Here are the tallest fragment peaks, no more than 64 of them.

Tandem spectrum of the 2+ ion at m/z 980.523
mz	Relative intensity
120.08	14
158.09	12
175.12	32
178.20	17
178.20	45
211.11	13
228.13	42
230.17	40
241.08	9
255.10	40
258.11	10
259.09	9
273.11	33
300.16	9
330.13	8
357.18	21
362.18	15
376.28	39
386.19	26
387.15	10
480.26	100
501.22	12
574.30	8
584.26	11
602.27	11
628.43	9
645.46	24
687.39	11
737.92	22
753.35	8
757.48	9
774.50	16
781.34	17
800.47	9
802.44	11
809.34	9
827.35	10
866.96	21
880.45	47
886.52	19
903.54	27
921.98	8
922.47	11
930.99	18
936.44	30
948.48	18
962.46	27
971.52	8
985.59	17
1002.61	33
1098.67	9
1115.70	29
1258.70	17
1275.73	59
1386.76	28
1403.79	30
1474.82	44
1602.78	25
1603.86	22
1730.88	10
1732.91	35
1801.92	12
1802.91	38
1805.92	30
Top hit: VQEEAQC(+57.02)LVEELRK(+229.16) (prob. 99%)
Modifications: carbamidomethylation on C7 and a TMT 6/10/11-plex tag on K14 | Elemental formula: C80[13C]4H143N22[15N]O28S | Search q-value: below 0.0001 | Measured neutral mass: 1959.031 Da
Peaks accounted for:
- 211.11: b2-NH3+
- 228.13: b2+
- 230.17: whole tag
- 241.08: internal EE-H2O
- 258.11: internal QE
- 259.09: internal EE
- 330.13: internal EEA
- 357.18: b3+
- 376.28: y1+
- 387.15: internal QEE
- 628.43: y3-NH3+
- 645.46: y3+
- 737.92: y10++
- 757.48: y4-NH3+
- 774.50: y4+
- 802.44: y11++
- 866.96: y12++
- 886.52: y5-NH3+
- 903.54: y5+
- 921.98: y13-H2O++
- 922.47: y13-NH3++
- 930.99: y13++
- 971.52: precursor-H2O++
- 985.59: y6-NH3+
- 1002.61: y6+
- 1098.67: y7-NH3+
- 1115.70: y7+
- 1258.70: y8-NH3+
- 1275.73: y8+
- 1386.76: y9-NH3+
- 1403.79: y9+
- 1474.82: y10+
- 1603.86: y11+
- 1732.91: y12+

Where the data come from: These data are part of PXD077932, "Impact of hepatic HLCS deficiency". Derived from Mus musculus. Recorded for this sample: run type: fraction series; material: liver; genotype: Hlcs floxed; time: 24 h fasted; tmt mix: eGFP-injected control and iCre-injected Hlcs liver knockout; fraction: 20. Proteolytic enzyme: trypsin. The measurements used Orbitrap Fusion Lumos as the mass spectrometer and HCD for fragmentation.